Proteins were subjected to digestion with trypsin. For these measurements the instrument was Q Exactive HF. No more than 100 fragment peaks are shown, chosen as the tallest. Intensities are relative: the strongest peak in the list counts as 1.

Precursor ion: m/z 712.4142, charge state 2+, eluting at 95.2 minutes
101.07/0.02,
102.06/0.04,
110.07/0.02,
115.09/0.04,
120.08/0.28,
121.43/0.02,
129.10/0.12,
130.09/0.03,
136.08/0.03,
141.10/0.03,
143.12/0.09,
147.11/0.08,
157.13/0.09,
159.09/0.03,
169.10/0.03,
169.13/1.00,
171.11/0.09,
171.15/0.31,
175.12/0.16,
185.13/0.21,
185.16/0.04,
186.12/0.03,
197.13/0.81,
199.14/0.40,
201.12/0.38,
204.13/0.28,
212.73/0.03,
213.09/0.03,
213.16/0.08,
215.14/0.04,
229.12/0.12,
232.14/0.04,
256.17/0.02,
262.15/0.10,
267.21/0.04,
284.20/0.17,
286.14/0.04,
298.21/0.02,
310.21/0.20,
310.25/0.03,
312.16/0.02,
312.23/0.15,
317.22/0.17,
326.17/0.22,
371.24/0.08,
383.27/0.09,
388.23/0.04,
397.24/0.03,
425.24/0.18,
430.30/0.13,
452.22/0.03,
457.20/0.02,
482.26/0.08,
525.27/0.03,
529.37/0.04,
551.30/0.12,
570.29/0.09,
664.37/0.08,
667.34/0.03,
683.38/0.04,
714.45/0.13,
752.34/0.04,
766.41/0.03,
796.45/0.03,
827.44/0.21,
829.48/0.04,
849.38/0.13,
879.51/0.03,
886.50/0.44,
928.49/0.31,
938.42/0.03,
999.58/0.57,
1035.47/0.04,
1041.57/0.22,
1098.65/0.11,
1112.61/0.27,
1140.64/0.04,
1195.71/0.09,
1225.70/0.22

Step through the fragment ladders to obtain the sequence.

The precursor's neutral mass is 1422.814 Da, given m/z 712.4142 and charge 2+.

y ions: C-terminus first, starting mass water plus a proton (19.018):
y1 147.11: +128.09 = K
y2 204.13: +57.02 = G
y3 317.22: +113.09 = L/I
y4 430.30: +113.08 = L/I
y5 529.37: +99.07 = V
y7 714.45: +185.08 = perhaps A + N, or G + Q (order unknown)
y8 829.48: +115.03 = D
y9 886.50: +57.02 = G
y10 999.58: +113.08 = L/I
y11 1098.65: +99.07 = V
y12 1195.71: +97.06 = P
Beyond the last y ion, up to the whole peptide (MH+): 228.11 = perhaps D + L/I, or E + V, or M + P (order unknown)

Reading the b ions from the N-terminus, with a proton (1.007) as the start:
b2 229.12: +228.11 = perhaps D + L/I, or E + V, or M + P (order unknown)
b3 326.17: +97.05 = P
b4 425.24: +99.07 = V

Partial sequence: (228.11 Da)PVLGD(185.08 Da)VLLGK. Leu and Ile weigh the same, so both are written L.

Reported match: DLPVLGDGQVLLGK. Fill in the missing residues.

228.11 Da is DL, whose residues add up to 228.111.
185.08 Da is GQ, whose residues add up to 185.080.
Calculated mass 1422.808 Da; observed 1422.814 Da.

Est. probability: 99%
What each peak is: 147.11 (y1 +K), 204.13 (y2 +G), 317.22 (y3 +L), 430.30 (y4 +L), 529.37 (y5 +V), 714.45 (y7 +GQ), 829.48 (y8 +D), 886.50 (y9 +G), 999.58 (y10 +L), 1098.65 (y11 +V), 1195.71 (y12 +P), 229.12 (b2 +DL), 326.17 (b3 +P), 425.24 (b4 +V), 129.10 (y1-H2O), 130.09 (y1-NH3), 186.12 (y2-H2O), 201.12 (a2), 284.20 (internal LLG), 286.14 (internal LGD), 310.21 (internal LPV), 482.26 (internal PVLGD), 101.07 (Imm-Q)
Probable second peptide in the scan: VVIALTYIYGVGR/2 at m/z 712.42, with 175.12 (y1), 199.14 (b2), 232.14 (y2), 312.23 (b3), 383.27 (b4), 388.23 (y4), 551.30 (y5), 664.37 (y6), 827.44 (y7), 928.49 (y8), 1041.57 (y9), 1112.61 (y10), 1225.70 (y11)